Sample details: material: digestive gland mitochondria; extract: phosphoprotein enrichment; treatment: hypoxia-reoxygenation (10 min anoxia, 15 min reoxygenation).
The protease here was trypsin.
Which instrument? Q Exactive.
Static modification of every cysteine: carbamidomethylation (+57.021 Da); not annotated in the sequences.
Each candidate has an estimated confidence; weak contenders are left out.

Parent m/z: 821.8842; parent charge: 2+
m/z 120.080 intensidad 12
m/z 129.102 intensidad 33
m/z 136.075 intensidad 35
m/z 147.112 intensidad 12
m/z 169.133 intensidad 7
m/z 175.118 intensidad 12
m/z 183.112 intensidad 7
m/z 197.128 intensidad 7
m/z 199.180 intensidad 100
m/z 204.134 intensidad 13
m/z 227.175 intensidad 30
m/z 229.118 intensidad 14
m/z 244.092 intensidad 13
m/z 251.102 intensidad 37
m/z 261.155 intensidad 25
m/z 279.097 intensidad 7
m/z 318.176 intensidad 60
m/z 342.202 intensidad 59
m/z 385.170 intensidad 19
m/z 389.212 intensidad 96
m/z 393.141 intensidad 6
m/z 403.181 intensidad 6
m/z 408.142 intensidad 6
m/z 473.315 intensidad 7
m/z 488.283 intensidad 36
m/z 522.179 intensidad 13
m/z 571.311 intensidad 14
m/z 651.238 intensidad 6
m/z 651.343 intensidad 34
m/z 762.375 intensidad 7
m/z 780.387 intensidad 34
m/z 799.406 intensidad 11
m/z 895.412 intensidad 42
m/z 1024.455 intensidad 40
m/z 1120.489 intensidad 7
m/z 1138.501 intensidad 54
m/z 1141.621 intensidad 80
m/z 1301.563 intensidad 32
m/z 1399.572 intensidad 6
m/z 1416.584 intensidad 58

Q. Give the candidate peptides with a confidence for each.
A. LLDYNEDEYVAGGGK, high

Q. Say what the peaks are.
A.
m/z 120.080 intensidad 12 [unknown]
m/z 129.102 intensidad 33 [y1-H2O]
m/z 136.075 intensidad 35 [immonium Y]
m/z 147.112 intensidad 12 [y1]
m/z 169.133 intensidad 7 [unknown]
m/z 175.118 intensidad 12 [unknown]
m/z 183.112 intensidad 7 [unknown]
m/z 197.128 intensidad 7 [unknown]
m/z 199.180 intensidad 100 [a2]
m/z 204.134 intensidad 13 [y2]
m/z 227.175 intensidad 30 [b2]
m/z 229.118 intensidad 14 [int. LD]
m/z 244.092 intensidad 13 [int. NE]
m/z 251.102 intensidad 37 [int. DY-CO]
m/z 261.155 intensidad 25 [y3]
m/z 279.097 intensidad 7 [int. DY]
m/z 318.176 intensidad 60 [y4]
m/z 342.202 intensidad 59 [b3]
m/z 385.170 intensidad 19 [unknown]
m/z 389.212 intensidad 96 [y5]
m/z 393.141 intensidad 6 [int. DYN]
m/z 403.181 intensidad 6 [unknown]
m/z 408.142 intensidad 6 [int. DEY]
m/z 473.315 intensidad 7 [unknown]
m/z 488.283 intensidad 36 [y6]
m/z 522.179 intensidad 13 [int. DYNE]
m/z 571.311 intensidad 14 [unknown]
m/z 651.238 intensidad 6 [unknown]
m/z 651.343 intensidad 34 [y7]
m/z 762.375 intensidad 7 [y8-H2O]
m/z 780.387 intensidad 34 [y8]
m/z 799.406 intensidad 11 [unknown]
m/z 895.412 intensidad 42 [y9]
m/z 1024.455 intensidad 40 [y10]
m/z 1120.489 intensidad 7 [y11-H2O]
m/z 1138.501 intensidad 54 [y11]
m/z 1141.621 intensidad 80 [unknown]
m/z 1301.563 intensidad 32 [y12]
m/z 1399.572 intensidad 6 [y13-NH3]
m/z 1416.584 intensidad 58 [y13]

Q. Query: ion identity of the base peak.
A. For m/z 199.180, the assignment is a2: the first 2 residues (LL), charge 1+, minus CO.